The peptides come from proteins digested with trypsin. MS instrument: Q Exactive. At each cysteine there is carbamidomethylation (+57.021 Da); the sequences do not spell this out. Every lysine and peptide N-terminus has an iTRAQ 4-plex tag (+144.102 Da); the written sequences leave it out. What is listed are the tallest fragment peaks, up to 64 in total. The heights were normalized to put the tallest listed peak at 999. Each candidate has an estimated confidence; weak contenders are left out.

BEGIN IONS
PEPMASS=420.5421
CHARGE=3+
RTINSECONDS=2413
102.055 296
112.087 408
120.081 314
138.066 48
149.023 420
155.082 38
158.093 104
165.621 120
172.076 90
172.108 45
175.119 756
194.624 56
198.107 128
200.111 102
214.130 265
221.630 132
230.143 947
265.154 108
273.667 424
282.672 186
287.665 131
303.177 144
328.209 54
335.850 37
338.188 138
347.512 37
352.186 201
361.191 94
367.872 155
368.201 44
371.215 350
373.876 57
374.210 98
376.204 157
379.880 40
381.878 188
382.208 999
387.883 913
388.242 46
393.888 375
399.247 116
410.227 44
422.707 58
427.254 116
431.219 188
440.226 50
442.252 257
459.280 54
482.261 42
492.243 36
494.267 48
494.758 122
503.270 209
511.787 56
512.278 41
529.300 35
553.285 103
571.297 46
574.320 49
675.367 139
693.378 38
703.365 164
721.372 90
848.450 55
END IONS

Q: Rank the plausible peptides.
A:
1. RGS[+79.9663]FEAGRR [confident, 99%]

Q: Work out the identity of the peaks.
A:
mz,ion
230.143,y(4)^2
387.883,precursor-H3PO4^3
175.119,y(1)
112.087,R-NH3 immonium
371.215,y(3)-NH3
120.081,F immonium
102.055,E immonium
214.130,b(3)-H3PO4^2
442.252,y(4)-NH3
352.186,b(5)-H3PO4^2
431.219,y(8)-H3PO4^2
703.365,b(5)-H3PO4
221.630,y(4)-NH3^2
287.665,b(4)-H3PO4^2
427.254,b(3)-H3PO4
158.093,y(1)-NH3
194.624,y(3)^2
459.280,y(4)
574.320,b(4)-H3PO4
494.267,b(8)-H3PO4^2
388.242,y(3)
571.297,y(5)-NH3
368.201,y(6)^2